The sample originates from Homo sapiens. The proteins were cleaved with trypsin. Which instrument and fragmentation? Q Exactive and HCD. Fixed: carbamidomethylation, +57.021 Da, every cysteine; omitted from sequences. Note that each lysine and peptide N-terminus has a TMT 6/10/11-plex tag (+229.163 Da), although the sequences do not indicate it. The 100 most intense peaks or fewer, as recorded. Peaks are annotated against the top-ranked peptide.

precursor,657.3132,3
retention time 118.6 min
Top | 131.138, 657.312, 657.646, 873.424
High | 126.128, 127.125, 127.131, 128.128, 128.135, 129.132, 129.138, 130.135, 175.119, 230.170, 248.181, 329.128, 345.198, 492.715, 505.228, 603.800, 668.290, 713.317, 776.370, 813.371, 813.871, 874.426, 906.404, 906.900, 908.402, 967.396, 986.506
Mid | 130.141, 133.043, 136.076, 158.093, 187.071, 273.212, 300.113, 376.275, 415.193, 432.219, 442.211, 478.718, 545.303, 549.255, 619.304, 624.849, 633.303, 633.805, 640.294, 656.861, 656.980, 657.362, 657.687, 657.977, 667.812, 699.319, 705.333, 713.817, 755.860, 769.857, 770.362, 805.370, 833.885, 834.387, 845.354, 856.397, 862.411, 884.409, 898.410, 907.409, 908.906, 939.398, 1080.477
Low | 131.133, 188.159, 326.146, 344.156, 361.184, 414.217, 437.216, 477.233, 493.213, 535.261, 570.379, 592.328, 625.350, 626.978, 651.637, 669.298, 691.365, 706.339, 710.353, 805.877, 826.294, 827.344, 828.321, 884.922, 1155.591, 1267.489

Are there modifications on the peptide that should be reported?
No, there is none to report.

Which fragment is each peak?
126.128 [reporter ion], 127.125 [reporter ion], 127.131 [reporter ion], 128.128 [reporter ion], 128.135 [reporter ion], 129.132 [reporter ion], 129.138 [reporter ion], 130.135 [reporter ion], 130.141 [reporter ion], 131.133 [reporter ion], 131.138 [reporter ion], 133.043 [Imm-C(cam)], 136.076 [Imm-Y], 158.093 [y1-NH3], 175.119 [y1], 187.071 [int(GE)], 230.170 [whole tag], 329.128 [int(PAC)], 344.156 [y3-NH3], 345.198 [b1], 361.184 [y3], 415.193 [y4-NH3], 432.219 [y4], 437.216 [y8++], 442.211 [int(IPAC)], 477.233 [a2], 492.715 [b5++], 493.213 [b5++ isotope], 505.228 [b2], 545.303 [y5], 549.255 [b6++], 633.303 [b8++], 633.805 [b8++ isotope], 640.294 [a3], 651.637 [precursor-NH3+++], 657.312 [precursor+++], 657.646 [precursor+++ isotope], 657.977 [precursor+++ 2nd isotope], 668.290 [b3], 669.298 [b3 isotope], 705.333 [y6], 706.339 [y6 isotope], 713.317 [b9++], 713.817 [b9++ isotope], 769.857 [b10++], 770.362 [b10++ isotope], 776.370 [y7], 805.370 [b11++], 805.877 [b11++ isotope], 813.371 [y13++], 813.871 [y13++ isotope], 828.321 [b4], 833.885 [b12++], 834.387 [b12++ isotope], 856.397 [y8-NH3], 873.424 [y8], 874.426 [y8 isotope], 898.410 [b13++], 967.396 [b5-NH3], 986.506 [y9], 1080.477 [b6-NH3]

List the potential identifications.
DCYCRIPACIAGER, probability 0.99

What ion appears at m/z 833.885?
The peak at m/z 833.885 comes from b12++, that is, the first 12 residues (DCYCRIPACIAG), charge 2+.

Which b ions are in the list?
b1, b2, b3, b4, b5, b6, b8, b9, b10, b11, b12 and b13.

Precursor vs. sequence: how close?
The calculated m/z equals 657.3130; accordingly, the error equals +0.3 ppm.